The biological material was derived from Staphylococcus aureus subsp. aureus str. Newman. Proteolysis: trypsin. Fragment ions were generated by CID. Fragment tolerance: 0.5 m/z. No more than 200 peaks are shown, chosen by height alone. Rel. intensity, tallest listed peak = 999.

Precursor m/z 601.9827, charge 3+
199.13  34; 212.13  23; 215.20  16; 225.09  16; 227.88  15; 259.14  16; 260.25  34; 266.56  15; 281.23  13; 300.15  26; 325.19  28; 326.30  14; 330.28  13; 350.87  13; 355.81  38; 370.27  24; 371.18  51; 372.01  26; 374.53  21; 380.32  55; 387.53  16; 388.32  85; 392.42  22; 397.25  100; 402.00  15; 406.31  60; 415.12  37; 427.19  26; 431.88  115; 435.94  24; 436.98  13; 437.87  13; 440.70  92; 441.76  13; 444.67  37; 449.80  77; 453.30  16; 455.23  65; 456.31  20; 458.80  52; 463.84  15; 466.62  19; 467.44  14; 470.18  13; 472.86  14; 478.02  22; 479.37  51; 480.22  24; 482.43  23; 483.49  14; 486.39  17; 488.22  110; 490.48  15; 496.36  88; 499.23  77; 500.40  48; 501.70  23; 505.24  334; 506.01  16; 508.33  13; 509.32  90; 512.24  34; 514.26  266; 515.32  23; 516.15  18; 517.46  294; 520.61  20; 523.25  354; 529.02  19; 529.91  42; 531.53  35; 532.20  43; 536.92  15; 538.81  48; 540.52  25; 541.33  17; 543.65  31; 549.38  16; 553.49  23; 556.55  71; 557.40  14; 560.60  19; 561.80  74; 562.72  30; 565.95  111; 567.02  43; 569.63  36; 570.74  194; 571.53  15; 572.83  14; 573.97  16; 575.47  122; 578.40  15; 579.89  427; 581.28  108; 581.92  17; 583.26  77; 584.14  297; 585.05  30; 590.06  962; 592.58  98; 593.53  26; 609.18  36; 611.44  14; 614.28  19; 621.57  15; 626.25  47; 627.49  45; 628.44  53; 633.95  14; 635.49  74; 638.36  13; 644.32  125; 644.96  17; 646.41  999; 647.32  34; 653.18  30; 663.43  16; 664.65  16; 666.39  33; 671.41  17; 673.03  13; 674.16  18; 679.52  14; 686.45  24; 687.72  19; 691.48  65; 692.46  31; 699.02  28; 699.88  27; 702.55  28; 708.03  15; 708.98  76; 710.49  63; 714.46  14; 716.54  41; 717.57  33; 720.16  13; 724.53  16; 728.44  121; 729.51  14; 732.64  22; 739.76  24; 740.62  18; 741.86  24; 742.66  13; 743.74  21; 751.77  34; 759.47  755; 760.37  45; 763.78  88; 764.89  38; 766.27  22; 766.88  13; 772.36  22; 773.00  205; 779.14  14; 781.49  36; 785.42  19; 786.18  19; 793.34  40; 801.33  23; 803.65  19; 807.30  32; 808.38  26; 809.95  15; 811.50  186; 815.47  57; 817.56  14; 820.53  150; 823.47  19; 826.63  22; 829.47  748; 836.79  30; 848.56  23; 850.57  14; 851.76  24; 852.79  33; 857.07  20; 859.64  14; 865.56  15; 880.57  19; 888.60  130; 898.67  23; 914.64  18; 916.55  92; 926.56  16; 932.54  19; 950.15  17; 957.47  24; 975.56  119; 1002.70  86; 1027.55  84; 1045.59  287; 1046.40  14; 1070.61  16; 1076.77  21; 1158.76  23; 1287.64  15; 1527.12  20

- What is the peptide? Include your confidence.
  #1 EIRDLTTSEIEEQIK	0.99

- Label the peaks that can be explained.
  y2 at 260.25; y3-H2O at 370.27; y3 at 388.32; b8++ at 458.80; y8++ at 488.22; b4-H2O at 496.36; b4 or b9-H2O++ at 514.26; y4 at 517.46; b9++ at 523.25; y9++ at 538.81; b10++ at 579.89; b11++ at 644.32; y5 at 646.41; y5 13C at 647.32; b12++ at 708.98; b6 at 728.44; b6 13C at 729.51; y6 at 759.47; y6 13C at 760.37; y13++ at 781.49; b7-H2O at 811.50; b14-H2O++ at 820.53; b7 or b14++ at 829.47; y7 at 888.60; b8 at 916.55; y8 at 975.56; b9-H2O at 1027.55; b9 at 1045.59; b9 13C at 1046.40; b10 at 1158.76

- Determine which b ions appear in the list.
  b6, b8, b9, b10, b11 and b12.

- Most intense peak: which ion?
  Peak m/z 646.41 -> y5: the last 5 residues (EEQIK), charge 1+.

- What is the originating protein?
  Large ribosomal subunit protein uL29 (rpmC, P66172), residues 5 to 19.

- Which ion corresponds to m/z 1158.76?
  The signal at m/z 1158.76 is annotated b10: the first 10 residues (EIRDLTTSEI), charge 1+.